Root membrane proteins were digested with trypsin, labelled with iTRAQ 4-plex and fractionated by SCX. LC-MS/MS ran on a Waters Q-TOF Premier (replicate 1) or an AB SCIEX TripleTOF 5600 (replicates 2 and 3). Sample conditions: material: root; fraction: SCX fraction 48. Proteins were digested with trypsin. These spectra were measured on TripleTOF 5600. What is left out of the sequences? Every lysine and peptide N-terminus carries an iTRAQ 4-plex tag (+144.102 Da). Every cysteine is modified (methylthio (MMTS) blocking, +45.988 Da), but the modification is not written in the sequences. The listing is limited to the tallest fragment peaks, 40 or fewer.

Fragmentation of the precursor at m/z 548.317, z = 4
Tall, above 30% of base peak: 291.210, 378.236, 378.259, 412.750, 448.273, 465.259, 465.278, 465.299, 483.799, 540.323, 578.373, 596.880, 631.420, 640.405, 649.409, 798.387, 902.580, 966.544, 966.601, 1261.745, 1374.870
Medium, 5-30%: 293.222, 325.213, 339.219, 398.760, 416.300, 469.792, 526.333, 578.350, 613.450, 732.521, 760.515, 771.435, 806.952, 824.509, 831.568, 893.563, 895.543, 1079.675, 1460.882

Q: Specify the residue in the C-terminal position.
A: That is lysine (K).

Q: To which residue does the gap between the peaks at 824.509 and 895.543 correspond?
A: Spacing 71.034 -> alanine (A), residue mass 71.037.

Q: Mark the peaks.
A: 291.210 -> y1 +K | 465.278 -> y3 +SS | 578.373 -> y4 +L | 649.409 -> y5 +A | 798.387 -> y6 +C | 339.219 -> b3++ +KM[+15.9949]L | 824.509 -> b4 +F | 412.750 -> b4++ | 895.543 -> b5 +A | 448.273 -> b5++ | 483.799 -> b6++ +A | 1079.675 -> b7 +I | 540.323 -> b7++ | 596.880 -> b8++ +L | 640.405 -> b9++ +S | 771.435 -> b11++ +IC | 806.952 -> b12++ +A | 902.580 -> b6-CH4SO | 1261.745 -> b9-H2O | 1374.870 -> b10-H2O

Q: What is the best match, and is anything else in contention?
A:
#1 KM[+15.9949]LFAAILSICALSSK | 99%

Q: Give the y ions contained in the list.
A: y1, y3, y4, y5 and y6.